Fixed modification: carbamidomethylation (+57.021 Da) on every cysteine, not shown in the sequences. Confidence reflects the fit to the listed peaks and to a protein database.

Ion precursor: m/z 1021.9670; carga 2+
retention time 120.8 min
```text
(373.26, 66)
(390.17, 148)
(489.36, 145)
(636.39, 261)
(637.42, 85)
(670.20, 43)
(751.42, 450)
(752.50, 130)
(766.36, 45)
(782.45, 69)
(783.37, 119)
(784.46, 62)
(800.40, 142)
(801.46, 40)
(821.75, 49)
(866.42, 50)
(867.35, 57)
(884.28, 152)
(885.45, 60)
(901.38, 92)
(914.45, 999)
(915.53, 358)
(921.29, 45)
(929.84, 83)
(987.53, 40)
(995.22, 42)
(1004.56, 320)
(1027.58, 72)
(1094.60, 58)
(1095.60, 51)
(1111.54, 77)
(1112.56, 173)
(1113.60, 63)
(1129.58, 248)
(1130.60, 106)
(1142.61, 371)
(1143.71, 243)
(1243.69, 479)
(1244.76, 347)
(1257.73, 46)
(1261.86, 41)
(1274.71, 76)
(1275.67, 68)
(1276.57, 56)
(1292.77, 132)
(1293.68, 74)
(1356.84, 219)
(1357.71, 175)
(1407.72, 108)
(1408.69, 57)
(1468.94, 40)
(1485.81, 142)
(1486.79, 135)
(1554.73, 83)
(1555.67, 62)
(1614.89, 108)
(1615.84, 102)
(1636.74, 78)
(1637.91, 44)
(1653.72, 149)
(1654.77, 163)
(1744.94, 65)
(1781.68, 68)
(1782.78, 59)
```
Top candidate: NANEEELTDIYDFVQSR
Certainty: secure, 99%
Mods: none
Chemical formula: C87H131N23O34
Calculated monoisotopic mass: 2041.9229 Da
Explained intensity: 84%
Cleavages seen: 12 of 16
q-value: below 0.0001
Source protein: UPF0435 protein SAV1880 (SAV1880, Q99T01)
Measured neutral mass: 2041.919 Da
Order not fixed by the main ion series: N1-A2, N3-E4, Q15-R17
Assignments: 390.17: y3 +QSR, 489.36: y4 +V, 636.39: y5 +F, 751.42: y6 +D, 914.45: y7 +Y, 1027.58: y8 +I, 1142.61: y9 +D, 1243.69: y10 +T, 1356.84: y11 +L, 1485.81: y12 +E, 1614.89: y13 +E, 929.84: y15^2 +NE, 800.40: b7, 901.38: b8 +T, 1129.58: b10 +DI, 1292.77: b11 +Y, 1407.72: b12 +D, 1554.73: b13 +F, 1653.72: b14 +V, 373.26: y3-NH3, 670.20: b6-NH3, 782.45: b7-H2O, 783.37: b7-NH3, 1111.54: b10-H2O, 1112.56: b10-NH3, 1274.71: b11-H2O, 1636.74: b14-NH3, 637.42: y5 M+1, 752.50: y6 M+1, 784.46: b7-NH3 M+1, 801.46: b7 M+1, 915.53: y7 M+1, 1113.60: b10-NH3 M+1, 1130.60: b10 M+1, 1143.71: y9 M+1, 1244.76: y10 M+1, 1293.68: b11 M+1, 1357.71: y11 M+1, 1408.69: b12 M+1, 1486.79: y12 M+1, 1555.67: b13 M+1, 1615.84: y13 M+1, 1637.91: b14-NH3 M+1, 1654.77: b14 M+1

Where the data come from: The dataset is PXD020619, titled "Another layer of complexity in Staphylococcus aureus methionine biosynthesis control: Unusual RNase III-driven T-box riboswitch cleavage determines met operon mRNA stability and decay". The specimen is from Staphylococcus aureus subsp. aureus str. Newman. Experimental condition: strain: Newman; material: cells; medium: chemically defined medium without methionine; treatment: methionine addition after methionine deprivation; dose: 10 mM methionine; time: 240 min after methionine addition; method: Orbitrap Elite, label-free. Protease used: trypsin. Peptides were fragmented with CID. Fragment masses are of low resolution, good to about 0.5 m/z.